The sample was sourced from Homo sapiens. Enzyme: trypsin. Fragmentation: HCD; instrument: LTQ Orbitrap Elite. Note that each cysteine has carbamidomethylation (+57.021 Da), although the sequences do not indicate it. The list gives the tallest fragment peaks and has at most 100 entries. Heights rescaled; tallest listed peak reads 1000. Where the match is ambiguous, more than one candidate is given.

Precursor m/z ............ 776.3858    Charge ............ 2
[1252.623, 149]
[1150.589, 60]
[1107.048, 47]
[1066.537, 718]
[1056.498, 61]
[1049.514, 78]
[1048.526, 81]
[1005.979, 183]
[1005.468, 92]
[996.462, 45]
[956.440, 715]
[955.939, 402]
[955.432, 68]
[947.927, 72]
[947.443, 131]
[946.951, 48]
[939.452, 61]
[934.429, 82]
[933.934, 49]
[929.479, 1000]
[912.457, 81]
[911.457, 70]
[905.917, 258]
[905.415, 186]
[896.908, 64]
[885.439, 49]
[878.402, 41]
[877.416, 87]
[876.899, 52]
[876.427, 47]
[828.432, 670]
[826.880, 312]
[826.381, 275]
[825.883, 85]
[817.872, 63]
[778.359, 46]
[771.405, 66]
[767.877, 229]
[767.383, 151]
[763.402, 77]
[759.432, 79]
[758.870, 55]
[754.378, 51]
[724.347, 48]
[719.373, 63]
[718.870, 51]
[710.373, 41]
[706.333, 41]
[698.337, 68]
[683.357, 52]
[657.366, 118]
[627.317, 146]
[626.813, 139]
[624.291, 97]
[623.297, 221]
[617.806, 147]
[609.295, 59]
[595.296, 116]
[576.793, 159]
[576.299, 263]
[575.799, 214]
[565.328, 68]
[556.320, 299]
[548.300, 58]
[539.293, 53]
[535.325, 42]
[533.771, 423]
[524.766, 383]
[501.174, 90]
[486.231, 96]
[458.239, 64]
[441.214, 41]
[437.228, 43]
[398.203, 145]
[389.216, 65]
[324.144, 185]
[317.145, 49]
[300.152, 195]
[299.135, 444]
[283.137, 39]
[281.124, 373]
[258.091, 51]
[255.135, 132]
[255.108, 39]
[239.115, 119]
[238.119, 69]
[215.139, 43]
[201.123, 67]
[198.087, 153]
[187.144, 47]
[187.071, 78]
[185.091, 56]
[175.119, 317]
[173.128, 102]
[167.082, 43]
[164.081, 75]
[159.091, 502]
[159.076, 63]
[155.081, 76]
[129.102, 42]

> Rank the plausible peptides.
N(+0.98)ALWHTGNTPGQVR
Confidence in the match: 0.99

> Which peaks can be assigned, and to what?
929.48,y9
1066.54,y10
828.43,y8
159.09,Imm-W
533.77,y10++
524.77,y10-H2O++
175.12,y1
556.32,y5
767.88,prec-NH3++
623.30,b5
300.15,b3
324.14,internal WH
767.38,prec-H2O++
1252.62,y11
617.81,y11-H2O++
627.32,y11++ 13C
626.81,y11++
239.12,internal HT
657.37,y6
595.30,a5
486.23,b4
1048.53,y10-H2O
912.46,y9-NH3
1049.51,y10-NH3
187.07,b2
155.08,internal PG
911.46,y9-H2O
771.41,y7
458.24,a4
159.08,a2
719.37,y13++ 13C
539.29,y5-NH3
683.36,y12++
754.38,y7-NH3
718.87,y13++
724.35,b6
996.46,b9
437.23,internal LWH
706.33,b6-H2O
710.37,y13-NH3++
283.14,internal PGQ